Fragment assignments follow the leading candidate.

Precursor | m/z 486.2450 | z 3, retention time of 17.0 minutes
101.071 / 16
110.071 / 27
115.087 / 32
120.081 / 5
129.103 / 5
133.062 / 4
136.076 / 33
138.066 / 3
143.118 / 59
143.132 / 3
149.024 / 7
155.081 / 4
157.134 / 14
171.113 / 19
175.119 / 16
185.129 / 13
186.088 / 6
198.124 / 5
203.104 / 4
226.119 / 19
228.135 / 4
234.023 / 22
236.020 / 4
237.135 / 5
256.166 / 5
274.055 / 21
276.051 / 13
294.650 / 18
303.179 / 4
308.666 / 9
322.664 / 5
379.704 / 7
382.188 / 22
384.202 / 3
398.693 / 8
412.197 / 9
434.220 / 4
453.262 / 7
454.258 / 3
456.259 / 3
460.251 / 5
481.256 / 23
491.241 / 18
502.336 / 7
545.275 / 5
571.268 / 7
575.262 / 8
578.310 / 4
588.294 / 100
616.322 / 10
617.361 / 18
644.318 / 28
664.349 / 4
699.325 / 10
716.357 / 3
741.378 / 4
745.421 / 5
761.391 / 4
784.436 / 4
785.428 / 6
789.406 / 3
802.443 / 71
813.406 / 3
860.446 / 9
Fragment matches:
175.119,y1 +R
303.179,y2 +Q
434.220,y3 +M
491.241,y4 +G
588.294,y5 +P
294.650,y5++
716.357,y6 +Q
813.406,y7 +P
382.188,b3 +PFH
481.256,b4 +V
644.318,b5 +Y
322.664,b5++
741.378,b6 +P
571.268,y5-NH3
699.325,y6-NH3
398.693,y7-NH3++
453.262,a4
616.322,a5
155.081,int PG
198.124,int PQ-CO
226.119,int PQ
237.135,int HV
384.202,int FHV
101.071,immonium Q
110.071,immonium H
120.081,immonium F
136.076,immonium Y
Peptide call: PFHVYPQPGMQR
Conf.: confident, 99%
Elemental formula: C67H97N19O16S | Precursor mass error: +3.4 ppm | Explained intensity: 49% | Bond coverage: 9 of 11 | Neutral mass: 1455.713 Da

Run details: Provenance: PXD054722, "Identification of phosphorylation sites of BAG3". Sampled organism(s): Homo sapiens. Experimental condition: strain: HEK293; material: cells; genotype: BAG3-FLAG + CaMKIIβ(D-S)-Myc overexpression; extract: anti-FLAG immunoprecipitate, BAG3 gel band, trypsin digest. enzyme=trypsin. Data were collected with HCD fragmentation on Q Exactive.